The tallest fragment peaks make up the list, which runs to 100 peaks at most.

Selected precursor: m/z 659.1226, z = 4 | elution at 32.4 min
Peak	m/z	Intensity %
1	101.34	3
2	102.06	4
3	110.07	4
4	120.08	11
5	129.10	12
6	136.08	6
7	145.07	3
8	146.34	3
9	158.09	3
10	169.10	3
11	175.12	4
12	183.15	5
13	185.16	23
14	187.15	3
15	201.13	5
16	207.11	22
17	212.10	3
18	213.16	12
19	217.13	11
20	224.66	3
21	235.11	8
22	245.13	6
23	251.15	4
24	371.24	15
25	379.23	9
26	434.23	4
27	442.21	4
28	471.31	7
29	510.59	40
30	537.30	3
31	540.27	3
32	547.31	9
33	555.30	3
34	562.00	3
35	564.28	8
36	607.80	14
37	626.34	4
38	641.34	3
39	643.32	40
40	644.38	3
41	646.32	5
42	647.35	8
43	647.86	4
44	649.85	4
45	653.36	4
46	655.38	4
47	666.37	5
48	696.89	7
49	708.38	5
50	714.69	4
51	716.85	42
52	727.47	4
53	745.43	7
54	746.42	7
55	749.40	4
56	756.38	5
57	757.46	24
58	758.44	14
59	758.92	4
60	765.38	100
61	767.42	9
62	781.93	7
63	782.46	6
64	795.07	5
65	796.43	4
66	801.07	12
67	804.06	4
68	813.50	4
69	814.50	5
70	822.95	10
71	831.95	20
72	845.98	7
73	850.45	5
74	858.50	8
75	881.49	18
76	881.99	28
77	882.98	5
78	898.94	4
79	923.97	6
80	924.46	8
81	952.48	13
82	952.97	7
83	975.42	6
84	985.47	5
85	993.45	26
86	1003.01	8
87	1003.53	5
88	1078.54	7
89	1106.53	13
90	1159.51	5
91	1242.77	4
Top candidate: ASAPSLHILRADVTTEITPLIGTEK
Reliability: 0.90
Calculated monoisotopic mass: 2632.4436 Da; Mass error: +6.7 ppm; Share of listed intensity explained: 16%; Backbone bonds with an ion: 8 of 24; Species: Acididesulfobacillus acetoxydans; Residues the ladder does not order: A1-A11, D12-V13, P19-L20, G22-K25
Fragment matches: 102.06 (Imm-E), 110.07 (Imm-H), 129.10 (y1-H2O), 212.10 (b3-H2O), 379.23 (y7 2+), 434.23 (y4), 547.31 (y5), 626.34 (b18 3+), 646.32 (b7-H2O), 666.37 (b13 2+), 708.38 (b14-NH3 2+), 757.46 (y7), 758.92 (y14 2+), 767.42 (b15 2+), 822.95 (b16-H2O 2+), 831.95 (b16 2+), 858.50 (y8)

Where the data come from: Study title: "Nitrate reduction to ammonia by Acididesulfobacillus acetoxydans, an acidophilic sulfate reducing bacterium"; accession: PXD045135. This sample is of Acididesulfobacillus acetoxydans origin. Recorded for this sample: strain: DSM 29876; material: cells; medium: anoxic basal medium with glycerol and yeast extract; time: mid-exponential phase; treatment: nitrate as electron acceptor (20 mM nitrate). Enzyme: trypsin. Fragmentation was carried out by HCD, with Orbitrap Exploris 480 as the instrument.